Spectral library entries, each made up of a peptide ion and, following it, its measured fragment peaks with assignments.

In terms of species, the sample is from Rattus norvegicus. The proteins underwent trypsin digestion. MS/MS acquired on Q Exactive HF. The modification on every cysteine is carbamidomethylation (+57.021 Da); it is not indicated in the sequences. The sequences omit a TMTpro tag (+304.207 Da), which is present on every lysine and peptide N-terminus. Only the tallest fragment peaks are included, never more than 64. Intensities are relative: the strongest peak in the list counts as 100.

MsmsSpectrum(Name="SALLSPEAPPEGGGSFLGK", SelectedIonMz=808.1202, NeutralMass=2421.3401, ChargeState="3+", mz_array=np.array([110.071, 120.081, 136.076, 166.061, 185.165, 199.108, 207.124, 213.160, 227.103, 230.170, 235.119, 245.077, 305.215, 324.155, 328.187, 336.167, 342.130, 392.246, 419.258, 451.194, 451.320, 463.284, 508.341, 522.357, 532.341, 548.372, 576.368, 621.425, 645.425, 663.346, 689.452, 691.341, 708.311, 708.436, 744.494, 758.473, 768.495, 776.483, 823.463, 891.561, 906.503, 907.415, 924.511, 994.460, 998.487, 1002.578, 1003.503, 1026.589, 1043.560, 1061.569, 1073.615, 1095.503, 1140.613, 1158.622, 1189.603, 1193.618, 1252.688, 1269.655, 1349.739, 1367.625, 1454.707, 1458.721, 1596.837, 1614.849]), intensity_array=np.array([33, 27, 19, 18, 28, 11, 24, 21, 23, 18, 84, 10, 14, 10, 26, 11, 11, 10, 12, 38, 63, 26, 56, 56, 37, 10, 57, 23, 42, 10, 66, 19, 11, 67, 53, 24, 14, 80, 61, 22, 14, 18, 79, 24, 10, 33, 17, 16, 27, 50, 30, 28, 28, 88, 13, 16, 37, 13, 100, 10, 13, 33, 10, 38]), assignment=["", "Imm-F", "", "", "", "", "", "", "", "", "", "", "cleaved tag", "internal-PPE", "", "", "", "b1", "y5-H2O(2+)", "", "y1", "b2", "y2", "", "", "a3", "b3", "y3", "", "", "b4", "", "", "", "", "b5-H2O", "y4", "b5", "", "", "", "", "", "", "", "b7", "", "y8", "", "", "b8", "", "", "", "", "", "y10", "", "y11", "", "", "", "", ""])
Confidence in the match: 0.99